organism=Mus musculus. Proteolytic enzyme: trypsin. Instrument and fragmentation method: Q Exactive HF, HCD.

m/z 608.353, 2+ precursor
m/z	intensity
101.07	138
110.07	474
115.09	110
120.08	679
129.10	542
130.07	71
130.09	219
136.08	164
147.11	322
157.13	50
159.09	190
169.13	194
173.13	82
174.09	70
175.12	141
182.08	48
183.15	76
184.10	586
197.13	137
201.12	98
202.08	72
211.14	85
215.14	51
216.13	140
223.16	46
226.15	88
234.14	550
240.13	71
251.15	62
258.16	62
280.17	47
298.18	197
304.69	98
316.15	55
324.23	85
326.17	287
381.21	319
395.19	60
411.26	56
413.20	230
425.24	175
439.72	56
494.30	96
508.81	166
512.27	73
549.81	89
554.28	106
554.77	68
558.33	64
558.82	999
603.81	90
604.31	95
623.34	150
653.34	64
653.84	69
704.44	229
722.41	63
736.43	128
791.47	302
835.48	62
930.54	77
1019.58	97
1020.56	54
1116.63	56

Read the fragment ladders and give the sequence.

The precursor's neutral mass is 1214.691 Da, given m/z 608.353 and charge 2+.

The y ladder begins at 19.018 (water plus a proton) and is read from the C-terminus:
y1 147.11: +128.09 = K
y2 234.14: +87.03 = S
y3 381.21: +147.07 = F
y ion 704.44: +323.23 = a gap, left open
y ion 791.47: +87.03 = S
y ion 1019.58: +228.11 = a gap that could be D + L/I, or E + V, or M + P
y ion 1116.63: +97.05 = P
Whole peptide (MH+) minus the last y ion: 99.07 = V

For the b series, read from the N-terminus and start from a proton (1.007):
b2 197.13: +196.12 = a gap that could be P + V
b ion 425.24: +228.11 = a gap that could be D + L/I, or E + V, or M + P
b ion 512.27: +87.03 = S
b ion 722.41: +210.14 = a gap that could be L/I + P
b ion 835.48: +113.07 = L/I
From the last b ion up to MH+ less water: 362.21 = a gap, left open

Partial sequence: VP<228.11>S<210.14>LFSK. Each L may be isoleucine.

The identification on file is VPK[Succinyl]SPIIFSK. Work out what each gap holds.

228.11 = K[Succinyl] (calculated 228.111)
210.14 = PI (calculated 210.137)
Peptide mass: 1214.691 Da (calculated).

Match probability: 99%
Fragment annotation: immonium F at 120.08, y1-H2O at 129.10, y1-NH3 at 130.09, y1 at 147.11, a2 at 169.13, PI-CO internal at 183.15, b2 at 197.13, PI internal at 211.14, y2-H2O at 216.13, y2 at 234.14, SPI-H2O internal at 280.17, SPI internal at 298.18, K[Succinyl]S internal at 316.15, PII internal at 324.23, PK[Succinyl] internal at 326.17, y3 at 381.21, PK[Succinyl]S-H2O internal at 395.19, SPII internal at 411.26, PK[Succinyl]S internal at 413.20, b3 at 425.24, b4 at 512.27, y9-H2O^2+ at 549.81, PIIFS internal at 558.33, y9^2+ at 558.82, PK[Succinyl]SPI internal at 623.34, y6 at 704.44, b6 at 722.41, PK[Succinyl]SPII internal at 736.43, y7 at 791.47, b7 at 835.48, y8 at 1019.58, y9 at 1116.63